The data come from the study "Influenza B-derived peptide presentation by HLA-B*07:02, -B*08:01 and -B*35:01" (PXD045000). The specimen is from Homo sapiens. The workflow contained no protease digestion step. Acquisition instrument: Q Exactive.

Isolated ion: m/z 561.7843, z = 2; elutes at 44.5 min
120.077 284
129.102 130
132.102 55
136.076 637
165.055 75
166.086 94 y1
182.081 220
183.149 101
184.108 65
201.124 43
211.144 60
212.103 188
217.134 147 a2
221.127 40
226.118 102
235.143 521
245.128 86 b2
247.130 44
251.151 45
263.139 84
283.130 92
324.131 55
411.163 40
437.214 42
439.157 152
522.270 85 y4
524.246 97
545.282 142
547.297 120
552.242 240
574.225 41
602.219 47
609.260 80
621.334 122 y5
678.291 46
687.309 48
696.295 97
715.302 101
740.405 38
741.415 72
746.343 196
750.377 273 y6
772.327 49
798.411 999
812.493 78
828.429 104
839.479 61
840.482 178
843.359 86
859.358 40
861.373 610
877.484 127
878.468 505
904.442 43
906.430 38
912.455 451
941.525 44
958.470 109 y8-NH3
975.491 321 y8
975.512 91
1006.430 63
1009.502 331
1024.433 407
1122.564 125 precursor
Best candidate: FPQEVAERF
Confidence: good
Elemental formula: C52H75N13O15 | Error: +3.1 ppm | Intensity explained: 13% | Bond coverage: 6 of 8 | Neutral mass: 1121.554 Da